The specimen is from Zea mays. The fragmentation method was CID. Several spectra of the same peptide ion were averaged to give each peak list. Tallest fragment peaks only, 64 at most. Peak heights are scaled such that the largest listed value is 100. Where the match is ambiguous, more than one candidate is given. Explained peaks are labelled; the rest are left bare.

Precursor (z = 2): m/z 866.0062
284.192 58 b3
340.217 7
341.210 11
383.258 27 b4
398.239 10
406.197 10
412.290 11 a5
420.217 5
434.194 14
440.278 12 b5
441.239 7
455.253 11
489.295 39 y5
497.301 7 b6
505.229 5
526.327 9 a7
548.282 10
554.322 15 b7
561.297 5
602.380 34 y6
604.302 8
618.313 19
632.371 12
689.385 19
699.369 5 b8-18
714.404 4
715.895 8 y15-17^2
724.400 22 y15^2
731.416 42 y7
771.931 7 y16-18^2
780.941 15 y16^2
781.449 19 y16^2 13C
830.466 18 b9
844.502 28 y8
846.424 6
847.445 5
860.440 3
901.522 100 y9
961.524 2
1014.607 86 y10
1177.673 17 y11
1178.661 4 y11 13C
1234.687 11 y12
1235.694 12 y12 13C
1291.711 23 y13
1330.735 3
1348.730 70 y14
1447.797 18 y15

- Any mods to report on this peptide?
  No, none.

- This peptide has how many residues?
  The peptide has 18 residues.

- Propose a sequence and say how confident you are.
  AVIVGGGYIGLELSAALK - 99%

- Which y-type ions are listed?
  y5, y6, y7, y8, y9, y10, y11, y12, y13, y14, y15 and y16.

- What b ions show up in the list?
  b3, b4, b5, b6, b7 and b9.

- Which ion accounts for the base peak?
  m/z 901.522: y9, the last 9 residues (GLELSAALK), charge 1+.

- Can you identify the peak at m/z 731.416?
  The ion observed at m/z 731.416 is y7. It represents the last 7 residues (ELSAALK), charge 1+.